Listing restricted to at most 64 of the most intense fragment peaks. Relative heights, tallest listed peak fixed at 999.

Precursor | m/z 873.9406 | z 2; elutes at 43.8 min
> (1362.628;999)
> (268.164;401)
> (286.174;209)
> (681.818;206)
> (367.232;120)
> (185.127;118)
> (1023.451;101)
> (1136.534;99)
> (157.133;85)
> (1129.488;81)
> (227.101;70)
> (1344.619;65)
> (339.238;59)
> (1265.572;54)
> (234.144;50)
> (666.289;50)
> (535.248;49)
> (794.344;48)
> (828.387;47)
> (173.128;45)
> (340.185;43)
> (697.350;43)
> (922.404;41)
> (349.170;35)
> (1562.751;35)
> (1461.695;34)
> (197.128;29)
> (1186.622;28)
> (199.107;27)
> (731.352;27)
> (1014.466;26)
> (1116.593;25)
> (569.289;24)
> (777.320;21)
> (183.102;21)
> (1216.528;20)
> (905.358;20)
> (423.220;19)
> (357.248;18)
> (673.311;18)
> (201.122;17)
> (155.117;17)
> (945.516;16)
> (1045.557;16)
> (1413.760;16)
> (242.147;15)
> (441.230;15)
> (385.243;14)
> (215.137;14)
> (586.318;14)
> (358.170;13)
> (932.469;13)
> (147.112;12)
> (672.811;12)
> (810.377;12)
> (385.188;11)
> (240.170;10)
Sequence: ALTVPELTQQMWDSK
Match probability: 0.99
Chemical formula: C77H123N19O25S | Calculated mass: 1745.8658 Da | Explained intensity: 87% | Backbone bonds with an ion: 13 of 14 | Precursor neutral mass: 1745.867 Da
What each peak is:
> (1362.628;999) <y11>
> (268.164;401) <b3-H2O>
> (286.174;209) <b3>
> (681.818;206) <y11++>
> (367.232;120) <b4-H2O>
> (185.127;118) <b2>
> (1023.451;101) <y8>
> (1136.534;99) <y9>
> (157.133;85) <a2>
> (1129.488;81) <?>
> (227.101;70) <int. PE>
> (1344.619;65) <y11-H2O>
> (339.238;59) <?>
> (1265.572;54) <y10>
> (234.144;50) <y2>
> (666.289;50) <y5>
> (535.248;49) <y4>
> (794.344;48) <y6>
> (828.387;47) <?>
> (173.128;45) <int. TV-CO>
> (340.185;43) <int. PEL>
> (697.350;43) <int. PELTQQ>
> (922.404;41) <y7>
> (349.170;35) <y3>
> (1562.751;35) <y13>
> (1461.695;34) <y12>
> (197.128;29) <int. VP>
> (1186.622;28) <?>
> (199.107;27) <int. PE-CO>
> (731.352;27) <y12++>
> (1014.466;26) <?>
> (1116.593;25) <?>
> (569.289;24) <int. PELTQ>
> (777.320;21) <y6-NH3>
> (183.102;21) <?>
> (1216.528;20) <?>
> (905.358;20) <?>
> (423.220;19) <?>
> (357.248;18) <a4>
> (673.311;18) <y11-NH3++>
> (201.122;17) <int. TV>
> (155.117;17) <?>
> (945.516;16) <?>
> (1045.557;16) <?>
> (1413.760;16) <?>
> (242.147;15) <?>
> (441.230;15) <int. PELT>
> (385.243;14) <b4>
> (215.137;14) <int. LT>
> (586.318;14) <?>
> (358.170;13) <int. TQQ>
> (932.469;13) <?>
> (147.112;12) <y1>
> (672.811;12) <y11-H2O++>
> (810.377;12) <?>
> (385.188;11) <?>
> (240.170;10) <?>

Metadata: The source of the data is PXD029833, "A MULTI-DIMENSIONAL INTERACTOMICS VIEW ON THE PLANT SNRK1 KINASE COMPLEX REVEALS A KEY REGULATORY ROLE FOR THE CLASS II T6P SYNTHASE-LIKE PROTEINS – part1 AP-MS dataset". Biological source: Arabidopsis thaliana. The proteins had been digested by trypsin.